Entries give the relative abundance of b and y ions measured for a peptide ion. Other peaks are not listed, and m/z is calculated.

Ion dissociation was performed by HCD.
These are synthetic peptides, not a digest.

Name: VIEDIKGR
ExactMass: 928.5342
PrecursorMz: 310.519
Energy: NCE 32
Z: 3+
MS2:
175.12 = 25% y1
232.14 = 68% y2
237.16 = 21% y4++
294.68 = 9% y5++
360.24 = 100% y3
473.32 = 54% y4
588.35 = 67% y5
717.39 = 59% y6

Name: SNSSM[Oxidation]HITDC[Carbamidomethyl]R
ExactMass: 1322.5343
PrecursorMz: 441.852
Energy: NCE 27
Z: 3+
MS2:
175.12 = 5% y1
202.08 = 39% b2
335.15 = 100% y2
401.19 = 23% y6++
450.18 = 13% y3
474.70 = 28% y7++
518.22 = 32% y8++
551.22 = 67% y4
561.74 = 99% y9++
618.76 = 16% y10++
664.31 = 28% y5
801.37 = 21% y6

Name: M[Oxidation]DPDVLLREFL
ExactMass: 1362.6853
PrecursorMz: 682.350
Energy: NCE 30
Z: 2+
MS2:
132.10 = 5% y1
263.07 = 76% b2
279.17 = 9% y2
360.12 = 3% b3
475.15 = 9% b4
478.75 = 3% b8++
543.27 = 11% b9++
551.32 = 61% y9++
564.31 = 22% y4
574.22 = 12% b5
616.80 = 4% b10++
677.40 = 32% y5
687.30 = 8% b6
790.48 = 56% y6
889.55 = 27% y7
956.49 = 3% b8
1004.58 = 20% y8
1085.53 = 9% b9
1101.63 = 100% y9
1216.66 = 6% y10

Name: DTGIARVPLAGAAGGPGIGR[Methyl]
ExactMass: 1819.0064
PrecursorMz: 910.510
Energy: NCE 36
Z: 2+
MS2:
189.13 = 8% y1
246.16 = 1% y2
274.10 = 3% b3
387.19 = 4% b4
458.22 = 1% b5
513.31 = 4% y5
526.30 = 4% b11++
554.32 = 2% y13++
614.33 = 8% b6
627.36 = 3% y7
681.90 = 1% y15++
698.39 = 2% y8
713.39 = 4% b7
717.42 = 1% y16++
802.47 = 1% y18++
826.45 = 5% y10
853.00 = 100% y19++
897.49 = 4% y11
923.53 = 1% b9
994.57 = 3% b10
1051.59 = 3% b11
1107.63 = 40% y13
1122.63 = 1% b12
1193.66 = 6% b13
1206.70 = 11% y14
1250.69 = 4% b14
1307.71 = 9% b15
1461.78 = 3% b17
1631.89 = 3% b19

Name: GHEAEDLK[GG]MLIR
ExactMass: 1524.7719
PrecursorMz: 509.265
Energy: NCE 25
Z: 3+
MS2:
175.12 = 18% y1
195.09 = 13% b2
266.67 = 1% y4++
288.20 = 19% y2
324.13 = 7% b3
387.74 = 28% y5++
395.17 = 4% b4
401.29 = 32% y3
444.28 = 22% y6++
497.73 = 31% b8++
501.79 = 4% y7++
524.21 = 7% b5
532.33 = 100% y4
563.25 = 9% b9++
601.83 = 3% y9++
619.80 = 5% b10++
639.24 = 36% b6
666.35 = 8% y10++
676.34 = 3% b11++
734.88 = 3% y11++
752.32 = 34% b7
774.47 = 19% y5
994.46 = 3% b8